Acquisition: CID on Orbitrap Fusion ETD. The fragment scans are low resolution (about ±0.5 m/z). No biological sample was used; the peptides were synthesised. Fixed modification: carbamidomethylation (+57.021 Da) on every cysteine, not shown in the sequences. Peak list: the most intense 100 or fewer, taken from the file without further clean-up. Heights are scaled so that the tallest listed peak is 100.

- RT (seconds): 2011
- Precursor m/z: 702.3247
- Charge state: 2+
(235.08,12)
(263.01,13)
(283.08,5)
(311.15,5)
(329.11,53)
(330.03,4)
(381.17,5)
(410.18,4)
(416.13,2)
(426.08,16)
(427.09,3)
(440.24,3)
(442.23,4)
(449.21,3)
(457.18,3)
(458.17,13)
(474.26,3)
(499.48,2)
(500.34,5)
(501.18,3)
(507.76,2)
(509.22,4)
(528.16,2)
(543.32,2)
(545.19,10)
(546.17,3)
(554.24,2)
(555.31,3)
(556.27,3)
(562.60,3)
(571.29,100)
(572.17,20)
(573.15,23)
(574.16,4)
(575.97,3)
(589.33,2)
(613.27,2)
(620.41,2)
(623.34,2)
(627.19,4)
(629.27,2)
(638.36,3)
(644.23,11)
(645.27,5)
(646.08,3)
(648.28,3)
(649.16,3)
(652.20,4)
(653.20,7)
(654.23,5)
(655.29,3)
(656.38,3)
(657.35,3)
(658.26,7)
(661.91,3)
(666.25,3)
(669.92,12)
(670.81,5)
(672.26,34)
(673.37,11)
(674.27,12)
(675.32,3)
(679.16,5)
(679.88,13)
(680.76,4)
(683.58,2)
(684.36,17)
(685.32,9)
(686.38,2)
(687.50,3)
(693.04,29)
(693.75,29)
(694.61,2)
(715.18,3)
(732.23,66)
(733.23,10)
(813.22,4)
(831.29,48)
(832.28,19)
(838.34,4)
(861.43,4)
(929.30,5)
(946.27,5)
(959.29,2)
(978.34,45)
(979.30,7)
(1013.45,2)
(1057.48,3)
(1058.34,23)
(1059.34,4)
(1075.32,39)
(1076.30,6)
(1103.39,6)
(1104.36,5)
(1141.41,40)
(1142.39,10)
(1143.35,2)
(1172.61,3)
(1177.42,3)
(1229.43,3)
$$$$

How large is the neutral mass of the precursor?
From (m/z − 1.00728) × 2 we get 1402.635 Da.

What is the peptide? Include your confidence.
YVYFVCNEPGR
Match confidence: 0.99

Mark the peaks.
mz,ion
329.11,y3
458.17,y4
572.17,y5
732.23,y6
831.29,y7
978.34,y8
1141.41,y9
571.29,y9^2+
263.01,b2
426.08,b3
573.15,b4
672.26,b5
832.28,b6
946.27,b7
1075.32,b8
1229.43,b10
554.24,y5-H2O
715.18,y6-NH3
929.30,b7-NH3
1058.34,b8-NH3
235.08,a2
545.19,a4
644.23,a5
693.04,precursor-H2O^2+
427.09,b3 isotope
574.16,b4 isotope
673.37,b5 isotope
733.23,y6 isotope
979.30,y8 isotope
1059.34,b8-NH3 isotope
1076.30,b8 isotope
1142.39,y9 isotope

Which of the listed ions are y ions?
y3, y4, y5, y6, y7, y8 and y9.

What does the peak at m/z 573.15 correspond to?
m/z 573.15 is identified as b4, representing the first 4 residues (YVYF), charge 1+.

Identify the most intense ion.
The peak at m/z 571.29 is the ion y9^2+, which here means the last 9 residues (YFVCNEPGR), charge 2+.

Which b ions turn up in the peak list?
b2, b3, b4, b5, b6, b7, b8 and b10.